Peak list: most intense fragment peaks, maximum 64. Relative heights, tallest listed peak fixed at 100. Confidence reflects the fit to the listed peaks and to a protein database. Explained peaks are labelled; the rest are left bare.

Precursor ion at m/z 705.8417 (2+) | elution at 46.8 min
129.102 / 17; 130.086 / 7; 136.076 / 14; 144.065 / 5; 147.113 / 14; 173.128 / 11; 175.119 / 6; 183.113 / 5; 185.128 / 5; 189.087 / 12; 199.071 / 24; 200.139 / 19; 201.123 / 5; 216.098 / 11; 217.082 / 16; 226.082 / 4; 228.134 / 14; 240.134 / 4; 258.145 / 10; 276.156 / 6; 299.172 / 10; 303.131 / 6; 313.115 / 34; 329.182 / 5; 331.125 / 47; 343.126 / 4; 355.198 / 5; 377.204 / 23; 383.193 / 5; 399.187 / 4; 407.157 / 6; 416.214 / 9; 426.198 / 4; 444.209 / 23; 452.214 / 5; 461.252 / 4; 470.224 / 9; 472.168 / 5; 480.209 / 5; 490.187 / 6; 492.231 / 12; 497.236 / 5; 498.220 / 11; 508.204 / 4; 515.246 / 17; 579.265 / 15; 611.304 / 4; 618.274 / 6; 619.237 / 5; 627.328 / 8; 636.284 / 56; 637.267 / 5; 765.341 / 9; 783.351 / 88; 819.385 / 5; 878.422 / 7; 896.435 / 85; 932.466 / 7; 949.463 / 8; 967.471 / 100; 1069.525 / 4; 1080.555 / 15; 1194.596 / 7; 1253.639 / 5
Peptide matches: no confident match

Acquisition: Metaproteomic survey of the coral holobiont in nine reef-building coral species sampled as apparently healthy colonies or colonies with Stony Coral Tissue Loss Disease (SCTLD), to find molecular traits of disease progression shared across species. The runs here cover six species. Conditions of this sample: organism: Meandrina meandrites; material: coral nubbin (tissue with skeleton). Enzyme: trypsin. Source instrument: Orbitrap Fusion Lumos.